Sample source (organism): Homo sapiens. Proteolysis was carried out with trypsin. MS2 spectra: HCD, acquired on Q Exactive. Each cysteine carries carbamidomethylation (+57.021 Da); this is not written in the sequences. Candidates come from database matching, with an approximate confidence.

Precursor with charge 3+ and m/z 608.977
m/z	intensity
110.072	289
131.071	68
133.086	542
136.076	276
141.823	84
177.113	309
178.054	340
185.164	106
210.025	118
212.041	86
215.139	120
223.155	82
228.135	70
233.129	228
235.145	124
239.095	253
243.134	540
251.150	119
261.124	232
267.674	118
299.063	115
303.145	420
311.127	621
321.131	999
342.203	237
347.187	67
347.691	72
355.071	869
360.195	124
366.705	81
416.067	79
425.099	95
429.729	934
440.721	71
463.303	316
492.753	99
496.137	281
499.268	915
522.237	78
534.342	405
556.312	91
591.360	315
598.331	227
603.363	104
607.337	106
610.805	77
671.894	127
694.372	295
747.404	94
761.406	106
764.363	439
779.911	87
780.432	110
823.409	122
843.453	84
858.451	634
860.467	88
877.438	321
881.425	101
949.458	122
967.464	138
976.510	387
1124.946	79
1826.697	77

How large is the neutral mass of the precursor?
Computed: 1823.909 Da. Method: (m/z − 1.00728) × 3.

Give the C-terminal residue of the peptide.
Phenylalanine, written F.

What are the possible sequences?
HIIVACEGSPYVPVHF - very strong

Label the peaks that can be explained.
imm H (110.072), imm Y (136.076), a2 (223.155), b2 (251.150), b5++ (267.674), y2 (303.145), b6++ (347.691), y7++ (429.729), b8++ (440.721), b4 (463.303), y9-H2O++ (492.753), y4 (499.268), b5 (534.342), int PYVPV (556.312), y5 (598.331), b6 (694.372), y6 (761.406), b7 (823.409), y7 (858.451), b9-H2O (949.458), b9 (967.464)